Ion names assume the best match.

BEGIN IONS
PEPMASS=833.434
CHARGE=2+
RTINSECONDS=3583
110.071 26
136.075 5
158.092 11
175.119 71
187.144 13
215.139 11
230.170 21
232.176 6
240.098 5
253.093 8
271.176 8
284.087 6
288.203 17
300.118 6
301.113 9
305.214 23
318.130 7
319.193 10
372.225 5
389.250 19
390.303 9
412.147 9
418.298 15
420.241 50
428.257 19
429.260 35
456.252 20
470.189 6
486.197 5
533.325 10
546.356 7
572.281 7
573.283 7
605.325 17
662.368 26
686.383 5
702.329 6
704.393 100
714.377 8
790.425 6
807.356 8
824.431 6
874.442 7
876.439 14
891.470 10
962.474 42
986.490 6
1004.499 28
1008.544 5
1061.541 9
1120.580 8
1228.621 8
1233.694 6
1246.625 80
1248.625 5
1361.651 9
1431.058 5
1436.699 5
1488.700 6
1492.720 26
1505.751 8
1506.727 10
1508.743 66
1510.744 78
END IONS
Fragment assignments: 175.119: y1 +R, 288.203: y2 +I, 389.250: y3 +T, 605.325: y5 +SE, 704.393: y6 +V, 876.439: y8 +GD, 1004.499: y9 +Q, 1246.625: y11 +LE, 420.241: b1 +[+304.2071]-D, 533.325: b2 +L, 662.368: b3 +E, 790.425: b4 +Q, 962.474: b6 +GD, 1061.541: b7 +V, 158.092: y1-NH3, 271.176: y2-NH3, 372.225: y3-NH3, 686.383: y6-H2O, 986.490: y9-H2O, 1228.621: y11-H2O, 824.431: parent-H2O++, 187.144: TI-CO internal, 215.139: TI internal, 300.118: SET-H2O internal, 301.113: QGD internal, 318.130: SET internal, 305.214: whole tag
Candidates:
1. [+304.2071]-DLEQGDVSETIR | high
Monoisotopic mass: 1664.8542 Da
Intensity explained: 55%
Backbone bonds with an ion: 9 of 11
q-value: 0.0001
Order not shown by the fragments: G5-D6, S8-E9

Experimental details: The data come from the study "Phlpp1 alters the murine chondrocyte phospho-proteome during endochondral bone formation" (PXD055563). Origin (species): Mus musculus. Recorded for this sample: material: chondrocytes; extract: total protein (unenriched); fraction: 07. Proteins were cut into peptides with trypsin. What were the spectra measured on? Orbitrap Fusion Lumos.